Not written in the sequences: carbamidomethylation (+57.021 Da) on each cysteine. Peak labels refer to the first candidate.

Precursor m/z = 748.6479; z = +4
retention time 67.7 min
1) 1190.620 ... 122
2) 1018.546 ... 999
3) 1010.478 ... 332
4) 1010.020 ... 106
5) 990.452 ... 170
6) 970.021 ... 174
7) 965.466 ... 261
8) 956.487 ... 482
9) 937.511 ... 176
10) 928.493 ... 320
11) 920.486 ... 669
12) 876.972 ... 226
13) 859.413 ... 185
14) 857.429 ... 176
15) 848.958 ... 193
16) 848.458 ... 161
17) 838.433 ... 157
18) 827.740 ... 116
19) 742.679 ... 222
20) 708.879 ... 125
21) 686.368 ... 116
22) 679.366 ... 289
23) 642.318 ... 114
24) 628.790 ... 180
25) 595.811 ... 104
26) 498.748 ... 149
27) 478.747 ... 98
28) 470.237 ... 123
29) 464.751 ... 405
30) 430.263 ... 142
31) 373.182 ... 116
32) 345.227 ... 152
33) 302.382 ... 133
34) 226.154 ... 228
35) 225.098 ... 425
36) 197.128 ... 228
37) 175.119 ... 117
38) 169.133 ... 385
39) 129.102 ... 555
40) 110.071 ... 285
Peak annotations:
* 175.119 = y1
* 345.227 = y3
* 686.368 = y12++
* 848.458 = y15++
* 876.972 = y16++
* 920.486 = y17++
* 970.021 = y18++
* 1018.546 = y19++
* 679.366 = y19+++
* 857.429 = b8
* 956.487 = b9
* 478.747 = b9++
* 470.237 = b9-NH3++
* 928.493 = a9
* 169.133 = internal-VP-CO
* 197.128 = internal-VP
* 848.958 = y15++ M+1
Rank 1: RKENQGSGVPVSGPNLSTTRPIQQDLGR (fairly confident)
Modifications: none | Theoretical neutral mass: 2990.5646 Da | Error: -0.7 ppm | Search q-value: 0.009 | Organism: Mus musculus | Observed mass: 2990.562 Da | Residues the ladder does not order: R1-G8, P14-L16, S17-D25, L26-G27

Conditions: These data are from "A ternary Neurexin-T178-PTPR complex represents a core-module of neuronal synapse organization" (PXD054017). Species in the dataset: Mus musculus and Rattus norvegicus. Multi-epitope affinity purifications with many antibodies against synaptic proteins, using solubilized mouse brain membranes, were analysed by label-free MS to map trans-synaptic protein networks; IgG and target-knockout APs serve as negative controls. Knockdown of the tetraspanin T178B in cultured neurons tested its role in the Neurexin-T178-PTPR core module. Recorded for this sample: material: brain membrane fraction; treatment: none (input membranes); method: Q Exactive HF-X, HCD top25. The digest was prepared with trypsin. Frag. method: HCD.